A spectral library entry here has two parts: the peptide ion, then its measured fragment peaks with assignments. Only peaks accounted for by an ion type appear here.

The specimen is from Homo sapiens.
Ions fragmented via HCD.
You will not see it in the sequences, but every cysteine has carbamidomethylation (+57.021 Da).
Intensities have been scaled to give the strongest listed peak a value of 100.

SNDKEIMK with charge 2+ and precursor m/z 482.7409
129.103 100 y(1)-H2O
130.087 76 y(1)-NH3
147.113 99 y(1)
185.056 14 b(2)-NH3
202.082 44 b(2)
243.135 4 internal EI
244.129 12 internal DK
260.144 4 y(2)-H2O
278.154 58 y(2)
300.082 9 b(3)-NH3
317.110 19 b(3)
355.161 10 internal DKE-H2O
373.171 8 internal DKE
382.208 11 y(6)^2
391.237 30 y(3)
428.179 11 b(4)-NH3
430.713 11 y(7)-NH3^2
439.227 34 y(7)^2
445.207 21 b(4)
473.736 5 prec-H2O^2
474.230 16 prec-NH3^2
486.255 13 internal DKEI
502.272 16 y(4)-H2O
520.280 31 y(4)
556.238 26 b(5)-H2O
557.226 19 b(5)-NH3
574.248 53 b(5)
648.375 39 y(5)
659.340 12 a(6)
670.308 13 b(6)-NH3
687.332 62 b(6)
745.388 4 y(6)-H2O
763.402 70 y(6)
818.372 13 b(7)
860.418 12 y(7)-NH3
Est. probability: 0.99

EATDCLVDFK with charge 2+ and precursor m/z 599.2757
84.045 29 imm(E-H2O)
84.081 37 imm(K-NH3)
86.097 100 imm(L/I)
102.055 40 a(1)
120.081 40 imm(F)
129.102 46 y(1)-H2O
130.086 24 y(1)-NH3
133.043 22 imm(C(cam))
147.113 50 y(1)
173.092 45 a(2)
183.076 27 b(2)-H2O
189.087 6 internal TD-CO
199.071 14 internal TD-H2O
201.087 21 b(2)
217.082 20 internal TD
274.121 6 internal CL
276.064 11 internal DC
276.170 6 y(2)-H2O
284.124 15 b(3)-H2O
294.181 95 y(2)
377.112 6 internal TDC
391.196 6 y(6)^2
399.149 17 b(4)-H2O
409.206 63 y(3)
488.217 6 internal DCLV
508.276 39 y(4)
559.179 11 b(5)-H2O
621.359 30 y(5)
781.390 27 y(6)
896.412 23 y(7)
997.470 21 y(8)
Est. probability: 0.99

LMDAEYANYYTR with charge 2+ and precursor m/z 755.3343
104.053 10 imm(M)
136.075 29 imm(Y)
159.076 7 internal DA-CO
175.119 13 y(1)
187.070 14 internal DA
201.087 5 internal AE
217.136 100 a(2)
245.131 72 b(2)
247.074 13 internal MD
276.167 8 y(2)
316.113 14 internal DAE
318.111 7 internal MDA
360.158 32 b(3)
431.194 7 b(4)
439.229 8 y(3)
447.152 9 internal MDAE
602.291 7 y(4)
716.335 18 y(5)
787.372 41 y(6)
950.434 55 y(7)
1079.475 30 y(8)
1150.510 22 y(9)
1265.539 45 y(10)
Est. probability: 0.99

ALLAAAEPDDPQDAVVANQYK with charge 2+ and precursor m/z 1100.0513
157.134 4 a(2)
185.128 15 b(2)
201.087 5 internal AE
214.118 6 internal AAA
256.166 6 internal LAA
272.124 5 internal AAE
285.155 4 internal VAN
298.212 18 b(3)
310.176 4 y(2)
327.202 28 internal LAAA
341.253 4 a(4)
343.159 8 internal AAAE
369.249 17 b(4)
412.290 9 a(5)
440.286 30 b(5)
511.322 23 b(6)
612.370 6 a(7)
623.316 27 y(5)
640.366 19 b(7)
668.250 7 internal PDDPQD
722.380 29 y(6)
780.369 19 y(14)^2
821.452 8 y(7)
892.484 7 y(8)
1232.629 50 y(11)
1559.734 100 y(14)
1759.817 15 y(16)
Est. probability: 0.99

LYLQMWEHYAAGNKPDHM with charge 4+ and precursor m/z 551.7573
159.092 10 imm(W)
249.159 100 a(2)
277.154 30 b(2)
287.116 23 y(2)
453.186 7 internal WEH
499.196 26 y(4)
620.780 15 y(11)^2
627.291 9 y(5)
769.830 9 y(13)-NH3^2
778.334 19 y(13)^2
798.355 14 y(7)
843.859 29 y(14)^2
869.391 17 y(8)
899.370 15 y(15)-NH3^2
907.889 9 y(15)^2
940.430 22 y(9)
1103.484 19 y(10)
Est. probability: 0.99

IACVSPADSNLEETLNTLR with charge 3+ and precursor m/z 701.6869
175.118 46 y(1)
185.128 9 b(2)
284.124 22 internal PAD
288.201 9 y(2)
345.157 36 b(3)
371.155 12 internal SPAD
389.251 10 y(3)
503.294 41 y(4)
513.248 9 b(5)-H2O
616.375 43 y(5)
717.425 70 y(6)
814.378 10 b(8)
821.890 10 y(15)-NH3^2
846.465 78 y(7)
951.445 11 y(17)-NH3^2
957.481 10 y(8)-H2O
975.508 100 y(8)
1015.447 10 b(10)
1016.456 10 b(10) 13C
1088.581 12 y(9)
Est. probability: 0.99